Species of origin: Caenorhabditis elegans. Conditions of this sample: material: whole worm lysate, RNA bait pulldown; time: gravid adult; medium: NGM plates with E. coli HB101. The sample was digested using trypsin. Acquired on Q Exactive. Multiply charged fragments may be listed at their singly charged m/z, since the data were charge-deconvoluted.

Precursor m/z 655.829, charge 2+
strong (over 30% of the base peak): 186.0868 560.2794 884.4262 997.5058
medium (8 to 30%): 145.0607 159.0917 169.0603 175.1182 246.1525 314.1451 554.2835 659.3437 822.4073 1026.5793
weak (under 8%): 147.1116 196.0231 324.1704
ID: ANQLGDNFYIR, 90%
PTMs: none
Elemental formula: C58H87N17O18
Calculated monoisotopic mass: 1309.6415 Da
Intensity explained: 60%
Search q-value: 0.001
Taxon: Caenorhabditis elegans
Precursor neutral mass: 1309.643 Da
Fragment matches: 175.1182 is y1, 884.4262 is y7, 997.5058 is y8, 186.0868 is b2, 314.1451 is b3, 554.2835 is y9-H2O++, 169.0603 is b2-NH3